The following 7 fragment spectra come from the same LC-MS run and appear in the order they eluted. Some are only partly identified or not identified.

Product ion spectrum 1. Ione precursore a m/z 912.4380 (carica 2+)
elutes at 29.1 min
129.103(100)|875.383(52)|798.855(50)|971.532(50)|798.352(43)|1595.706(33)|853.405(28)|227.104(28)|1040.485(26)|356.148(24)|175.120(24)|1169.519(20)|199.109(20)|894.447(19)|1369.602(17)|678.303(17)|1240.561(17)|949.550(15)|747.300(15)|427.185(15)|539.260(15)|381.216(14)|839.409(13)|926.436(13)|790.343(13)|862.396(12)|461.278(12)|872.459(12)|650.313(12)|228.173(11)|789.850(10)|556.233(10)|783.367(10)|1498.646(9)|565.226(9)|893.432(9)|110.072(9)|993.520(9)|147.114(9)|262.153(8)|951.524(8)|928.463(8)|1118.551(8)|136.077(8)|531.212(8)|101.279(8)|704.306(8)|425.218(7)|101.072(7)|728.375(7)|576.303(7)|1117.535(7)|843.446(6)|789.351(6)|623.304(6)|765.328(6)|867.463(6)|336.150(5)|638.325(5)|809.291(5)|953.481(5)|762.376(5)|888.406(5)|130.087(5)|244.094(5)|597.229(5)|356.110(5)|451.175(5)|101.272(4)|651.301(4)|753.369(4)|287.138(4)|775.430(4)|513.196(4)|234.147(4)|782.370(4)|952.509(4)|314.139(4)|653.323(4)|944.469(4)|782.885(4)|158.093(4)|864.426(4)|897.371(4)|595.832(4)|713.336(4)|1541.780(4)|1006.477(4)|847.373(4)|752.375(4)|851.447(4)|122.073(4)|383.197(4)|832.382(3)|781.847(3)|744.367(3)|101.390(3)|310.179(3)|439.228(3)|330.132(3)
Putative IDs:
1. VKPEEAENSSNVNYSR with an M+1 precursor 99%
Chemical formula: C75H119N23O30
Calculated mass: 1821.8493 Da
Share of listed intensity explained: 38%
Observed mass: 1822.861 Da (M+1 peak)
Stretches of unproven order: none
Matched peaks: 136.077 immonium Y | 158.093 y1-NH3 | 175.120 y1 | 228.173 b2 | 262.153 y2 | 330.132 EEA internal | 356.148 PEE internal | 425.218 y3 | 427.185 PEEA internal | 539.260 y4 | 638.325 y5 | 752.375 y6 | 789.351 y14-H2O 2+ | 789.850 y14-NH3 2+ | 798.352 y14 2+ | 798.855 y14 2+ M+1 | 839.409 y7 | 853.405 y15-H2O 2+ | 862.396 y15 2+ | 926.436 y8 | 1040.485 y9 | 1169.519 y10 | 1240.561 y11 | 1369.602 y12 | 1498.646 y13 | 1595.706 y14

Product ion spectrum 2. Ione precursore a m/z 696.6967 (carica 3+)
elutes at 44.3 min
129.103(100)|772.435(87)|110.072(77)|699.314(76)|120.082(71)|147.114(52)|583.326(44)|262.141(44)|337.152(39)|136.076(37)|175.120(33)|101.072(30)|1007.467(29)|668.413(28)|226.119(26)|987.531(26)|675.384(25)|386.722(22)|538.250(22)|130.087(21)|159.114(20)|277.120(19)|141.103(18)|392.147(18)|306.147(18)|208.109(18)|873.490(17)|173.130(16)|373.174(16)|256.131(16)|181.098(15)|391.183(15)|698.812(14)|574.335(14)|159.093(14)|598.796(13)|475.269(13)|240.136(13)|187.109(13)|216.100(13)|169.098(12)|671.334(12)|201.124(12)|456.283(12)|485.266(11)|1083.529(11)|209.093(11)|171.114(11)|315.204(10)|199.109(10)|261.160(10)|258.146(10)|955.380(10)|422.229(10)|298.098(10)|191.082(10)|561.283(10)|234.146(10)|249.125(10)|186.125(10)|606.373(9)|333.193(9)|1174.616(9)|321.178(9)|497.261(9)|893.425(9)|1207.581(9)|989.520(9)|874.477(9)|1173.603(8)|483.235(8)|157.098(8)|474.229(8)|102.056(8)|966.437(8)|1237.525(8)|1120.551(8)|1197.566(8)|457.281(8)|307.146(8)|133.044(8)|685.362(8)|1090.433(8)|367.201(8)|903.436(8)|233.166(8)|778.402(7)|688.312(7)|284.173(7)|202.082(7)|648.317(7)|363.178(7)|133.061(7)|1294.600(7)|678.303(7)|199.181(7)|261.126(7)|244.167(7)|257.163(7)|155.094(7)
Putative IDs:
1. QPQPQHPTSVNTPTVNSVR with an M+1 precursor 98%
Chemical formula: C88H143N29O30
Calculated mass: 2086.0556 Da
Share of listed intensity explained: 34%
Observed mass: 2087.068 Da (M+1 peak)
Stretches of unproven order: Q1-P2, Q3-V10, N16-V18
Matched peaks: 101.072 a1 | 110.072 immonium H | 175.120 y1 | 208.109 b2-H2O | 209.093 b2-NH3 | 226.119 b2 | 257.163 y2-NH3 | 337.152 b3-NH3 | 363.178 PQH internal | 386.722 y7 2+ | 475.269 y4 | 485.266 y9-H2O 2+ | 561.283 b5-H2O | 574.335 y5 | 598.796 b11-H2O 2+ | 648.317 PQHPTS internal | 675.384 y6 | 699.314 b6-NH3 | 772.435 y7 | 873.490 y8 | 987.531 y9 | 1083.529 b10-NH3 | 1197.566 b11-NH3

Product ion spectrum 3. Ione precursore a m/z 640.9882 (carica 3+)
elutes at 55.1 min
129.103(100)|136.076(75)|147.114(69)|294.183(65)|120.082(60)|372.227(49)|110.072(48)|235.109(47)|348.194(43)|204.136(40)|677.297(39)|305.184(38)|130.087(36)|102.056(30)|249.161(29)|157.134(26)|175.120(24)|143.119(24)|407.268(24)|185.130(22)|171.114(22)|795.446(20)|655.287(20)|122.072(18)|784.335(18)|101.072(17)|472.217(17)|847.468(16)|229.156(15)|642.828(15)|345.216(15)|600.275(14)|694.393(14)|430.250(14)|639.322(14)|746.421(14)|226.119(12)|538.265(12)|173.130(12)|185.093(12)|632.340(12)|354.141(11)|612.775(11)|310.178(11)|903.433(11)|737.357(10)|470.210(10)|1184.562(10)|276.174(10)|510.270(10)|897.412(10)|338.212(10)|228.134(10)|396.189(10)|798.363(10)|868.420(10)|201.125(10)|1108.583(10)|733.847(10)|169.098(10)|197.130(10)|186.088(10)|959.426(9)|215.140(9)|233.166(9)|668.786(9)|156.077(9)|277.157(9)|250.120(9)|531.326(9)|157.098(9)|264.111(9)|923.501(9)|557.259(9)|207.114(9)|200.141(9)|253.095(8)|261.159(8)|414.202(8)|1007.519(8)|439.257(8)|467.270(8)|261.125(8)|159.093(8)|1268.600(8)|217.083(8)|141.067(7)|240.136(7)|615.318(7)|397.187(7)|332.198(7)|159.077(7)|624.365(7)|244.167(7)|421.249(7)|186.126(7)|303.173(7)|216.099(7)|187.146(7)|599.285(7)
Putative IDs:
1. IATDHIKNELEGQC[Carbamidomethyl]YK with an M+2 precursor 99%
Chemical formula: C82H131N23O28S
Calculated mass: 1917.9255 Da
Share of listed intensity explained: 31%
Observed mass: 1919.943 Da (M+2 peak)
Stretches of unproven order: T3-H5, K7-E9, G12-Q13
Matched peaks: 101.072 immonium Q | 102.056 immonium E | 110.072 immonium H | 129.103 y1-H2O | 130.087 y1-NH3 | 136.076 immonium Y | 147.114 y1 | 157.134 a2 | 185.130 b2 | 310.178 y2 | 354.141 TDH internal | 470.210 y3 | 510.270 a5 | 538.265 b5 | 655.287 y5 | 784.335 y6 | 897.412 y7 | 903.433 y15 2+ | 1268.600 y10

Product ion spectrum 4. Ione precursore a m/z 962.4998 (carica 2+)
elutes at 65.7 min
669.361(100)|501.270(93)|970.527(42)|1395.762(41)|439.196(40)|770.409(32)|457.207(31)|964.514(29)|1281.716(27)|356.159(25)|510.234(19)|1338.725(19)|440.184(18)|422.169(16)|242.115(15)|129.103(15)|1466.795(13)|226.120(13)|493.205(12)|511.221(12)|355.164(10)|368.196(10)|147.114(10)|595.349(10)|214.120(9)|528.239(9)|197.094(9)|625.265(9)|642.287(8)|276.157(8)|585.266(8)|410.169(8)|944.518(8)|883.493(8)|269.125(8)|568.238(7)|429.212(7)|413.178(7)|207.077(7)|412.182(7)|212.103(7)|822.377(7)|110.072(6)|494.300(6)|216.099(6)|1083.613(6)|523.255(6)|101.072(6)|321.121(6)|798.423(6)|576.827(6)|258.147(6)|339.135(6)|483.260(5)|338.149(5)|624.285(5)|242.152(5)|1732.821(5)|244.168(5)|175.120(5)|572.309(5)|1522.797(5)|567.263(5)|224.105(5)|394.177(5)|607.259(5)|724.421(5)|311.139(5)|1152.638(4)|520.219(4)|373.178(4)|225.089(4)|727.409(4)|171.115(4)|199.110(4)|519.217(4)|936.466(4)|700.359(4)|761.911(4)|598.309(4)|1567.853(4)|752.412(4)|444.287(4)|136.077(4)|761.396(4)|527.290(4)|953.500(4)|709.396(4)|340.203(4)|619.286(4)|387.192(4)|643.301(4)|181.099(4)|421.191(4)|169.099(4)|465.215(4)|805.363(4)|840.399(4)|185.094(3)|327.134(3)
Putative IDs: unidentified
Observed mass: 1922.985 Da

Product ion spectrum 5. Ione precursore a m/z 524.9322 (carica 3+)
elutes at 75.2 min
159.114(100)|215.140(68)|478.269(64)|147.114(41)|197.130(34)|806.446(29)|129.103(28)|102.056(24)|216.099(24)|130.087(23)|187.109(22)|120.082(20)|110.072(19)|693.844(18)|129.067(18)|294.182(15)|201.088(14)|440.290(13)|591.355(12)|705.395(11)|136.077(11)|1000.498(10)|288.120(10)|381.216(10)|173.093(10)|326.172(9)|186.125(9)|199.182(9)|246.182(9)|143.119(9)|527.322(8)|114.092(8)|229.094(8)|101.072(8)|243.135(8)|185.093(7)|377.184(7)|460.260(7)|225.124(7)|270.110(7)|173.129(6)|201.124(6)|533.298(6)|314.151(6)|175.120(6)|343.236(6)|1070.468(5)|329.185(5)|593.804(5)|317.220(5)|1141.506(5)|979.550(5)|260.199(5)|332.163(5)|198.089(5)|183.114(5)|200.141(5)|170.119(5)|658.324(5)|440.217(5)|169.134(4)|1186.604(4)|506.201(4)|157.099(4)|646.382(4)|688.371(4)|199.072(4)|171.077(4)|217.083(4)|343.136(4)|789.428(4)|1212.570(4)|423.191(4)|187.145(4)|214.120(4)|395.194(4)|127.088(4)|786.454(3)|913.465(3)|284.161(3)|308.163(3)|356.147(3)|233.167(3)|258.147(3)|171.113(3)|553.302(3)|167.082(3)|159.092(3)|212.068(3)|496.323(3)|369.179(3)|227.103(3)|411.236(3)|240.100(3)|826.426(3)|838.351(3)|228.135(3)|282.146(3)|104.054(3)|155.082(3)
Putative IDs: unknown
Observed mass: 1571.775 Da

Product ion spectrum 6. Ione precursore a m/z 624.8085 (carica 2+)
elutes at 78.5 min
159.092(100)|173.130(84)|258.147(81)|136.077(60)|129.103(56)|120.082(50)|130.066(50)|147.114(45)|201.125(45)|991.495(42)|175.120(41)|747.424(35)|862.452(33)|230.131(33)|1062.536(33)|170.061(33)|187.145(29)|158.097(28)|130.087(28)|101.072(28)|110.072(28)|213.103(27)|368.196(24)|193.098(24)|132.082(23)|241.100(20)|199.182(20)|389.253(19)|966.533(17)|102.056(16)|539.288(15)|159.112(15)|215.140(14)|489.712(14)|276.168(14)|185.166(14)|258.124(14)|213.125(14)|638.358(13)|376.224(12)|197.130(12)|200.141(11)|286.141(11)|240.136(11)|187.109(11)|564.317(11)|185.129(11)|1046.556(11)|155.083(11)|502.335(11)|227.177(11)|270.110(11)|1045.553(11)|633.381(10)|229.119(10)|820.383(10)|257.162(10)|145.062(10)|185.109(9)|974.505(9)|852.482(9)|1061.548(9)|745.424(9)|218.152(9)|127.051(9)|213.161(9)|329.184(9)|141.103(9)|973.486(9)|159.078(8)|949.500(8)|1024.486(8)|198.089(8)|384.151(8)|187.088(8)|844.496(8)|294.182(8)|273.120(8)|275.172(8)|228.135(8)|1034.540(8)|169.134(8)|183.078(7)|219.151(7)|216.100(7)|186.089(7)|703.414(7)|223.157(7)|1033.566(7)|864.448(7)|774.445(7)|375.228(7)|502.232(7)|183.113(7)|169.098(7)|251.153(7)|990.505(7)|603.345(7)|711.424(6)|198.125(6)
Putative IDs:
1. WAEN[Deamidated]NMILTR 98%
Chemical formula: C54H85N15O17S
Calculated mass: 1247.5969 Da
Precursor error: +4.5 ppm
Share of listed intensity explained: 23%
Observed mass: 1247.602 Da
Stretches of unproven order: none
Matched peaks: 102.056 immonium E | 159.092 immonium W | 175.120 y1 | 230.131 a2 | 258.124 b2 | 276.168 y2 | 389.253 y3 | 502.335 y4 | 633.381 y5 | 747.424 y6 | 862.452 y7 | 973.486 y8-H2O | 991.495 y8 | 1062.536 y9

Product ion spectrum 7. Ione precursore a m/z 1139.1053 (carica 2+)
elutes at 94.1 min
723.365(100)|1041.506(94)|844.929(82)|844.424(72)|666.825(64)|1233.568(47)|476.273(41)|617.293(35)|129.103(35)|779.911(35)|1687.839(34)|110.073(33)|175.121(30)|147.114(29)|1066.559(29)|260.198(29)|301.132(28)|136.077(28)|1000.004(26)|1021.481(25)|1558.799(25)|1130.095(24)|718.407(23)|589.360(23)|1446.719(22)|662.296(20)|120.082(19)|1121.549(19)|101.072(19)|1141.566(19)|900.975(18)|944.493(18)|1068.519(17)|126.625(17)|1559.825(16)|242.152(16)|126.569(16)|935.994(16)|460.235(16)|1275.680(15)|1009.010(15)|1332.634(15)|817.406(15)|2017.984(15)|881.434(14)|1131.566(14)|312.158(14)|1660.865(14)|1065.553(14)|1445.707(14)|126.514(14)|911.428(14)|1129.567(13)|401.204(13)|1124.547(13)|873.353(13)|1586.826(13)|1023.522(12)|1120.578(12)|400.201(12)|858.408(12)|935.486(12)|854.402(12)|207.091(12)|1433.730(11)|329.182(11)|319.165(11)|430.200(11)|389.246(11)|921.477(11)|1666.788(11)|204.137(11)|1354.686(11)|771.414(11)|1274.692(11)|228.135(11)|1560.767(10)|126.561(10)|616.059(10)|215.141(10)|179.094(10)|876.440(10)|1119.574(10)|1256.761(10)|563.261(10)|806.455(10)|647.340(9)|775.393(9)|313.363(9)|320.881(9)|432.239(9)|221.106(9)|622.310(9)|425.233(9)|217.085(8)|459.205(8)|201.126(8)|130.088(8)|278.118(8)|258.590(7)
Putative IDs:
1. IQAHGDRENPDVLIEISEIK with an M+1 precursor 99%
Chemical formula: C98H162N28O34
Calculated mass: 2275.1808 Da
Share of listed intensity explained: 53%
Observed mass: 2276.196 Da (M+1 peak)
Stretches of unproven order: I1-Q2, A3-D6, R7-N9, P10-D11
Matched peaks: 101.072 immonium Q | 110.073 immonium H | 129.103 y1-H2O | 130.088 y1-NH3 | 147.114 y1 | 201.126 IS internal | 217.085 SE internal | 242.152 b2 | 260.198 y2 | 312.158 PDV internal | 389.246 y3 | 432.239 b4-H2O | 476.273 y4 | 589.360 y5 | 617.293 b11 2+ | 622.310 b6 | 666.825 b12 2+ | 718.407 y6 | 723.365 b13 2+ | 779.911 b14 2+ | 844.424 b15 2+ | 844.929 b15 2+ M+1 | 900.975 b16 2+ | 935.486 b17-H2O 2+ | 935.994 b17-H2O 2+ M+1 | 944.493 b17 2+ | 1000.004 b18-H2O 2+ | 1009.010 b18 2+ | 1021.481 b9 | 1065.553 b19 2+ | 1130.095 prec-NH3 2+ | 1233.568 b11 | 1332.634 b12 | 1445.707 b13 | 1446.719 b13 M+1 | 1558.799 b14 | 1687.839 b15

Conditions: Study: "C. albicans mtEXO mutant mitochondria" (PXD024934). Derived from Candida albicans. Experimental condition: material: isolated mitochondria; extract: FASP trypsin digest. The digestion used trypsin. Fragmentation was carried out by HCD, with LTQ Orbitrap Elite as the instrument.